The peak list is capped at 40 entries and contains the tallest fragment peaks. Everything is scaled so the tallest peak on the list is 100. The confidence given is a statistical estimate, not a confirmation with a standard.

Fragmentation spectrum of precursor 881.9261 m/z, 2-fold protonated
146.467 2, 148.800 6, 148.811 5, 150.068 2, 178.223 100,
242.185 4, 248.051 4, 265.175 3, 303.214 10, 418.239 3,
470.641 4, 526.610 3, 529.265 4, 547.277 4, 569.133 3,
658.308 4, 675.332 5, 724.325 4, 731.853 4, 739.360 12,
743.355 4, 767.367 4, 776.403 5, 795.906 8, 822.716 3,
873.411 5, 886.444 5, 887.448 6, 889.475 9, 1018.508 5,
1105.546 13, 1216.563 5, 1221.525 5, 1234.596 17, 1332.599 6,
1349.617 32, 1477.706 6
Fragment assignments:
mz,ion
303.214,y2 +RK
418.239,y3 +D
547.277,y4 +E
675.332,y5 +Q
776.403,y6 +T
889.475,y7 +L
1018.508,y8 +E
1105.546,y9 +S
1234.596,y10 +E
1349.617,y11 +D
1477.706,y12 +K
739.360,y12++
795.906,y13++ +I
529.265,b5
658.308,b6 +E
1216.563,b11
1332.599,y11-NH3
873.411,parent-NH3++
242.185,int. IK
Proposed peptide: GDIKDESELTQEDRK [0.99]
Monoisotopic mass: 1761.8381 Da
Error: -0.2 ppm
Intensity explained: 49%
Cleavages seen: 12 of 14
Order not fixed by the main ion series: G1-D2, R14-K15

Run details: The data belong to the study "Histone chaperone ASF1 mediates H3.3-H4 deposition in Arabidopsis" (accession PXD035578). organism=Arabidopsis thaliana. The study asks whether the Arabidopsis histone chaperone ASF1 works with the HIRA (H3.3) or CAF-1 (H3.1) deposition pathway. Immunoprecipitation-mass spectrometry of tagged ASF1A and ASF1B from inflorescences identified interacting proteins, alongside genetic, chromatin and transcriptomic analyses of asf1 mutants. Recorded for this sample: strain: Col-0; method: IP-MS, 140 min gradient, Orbitrap. Proteolysis was carried out with trypsin. The fragments were produced by HCD.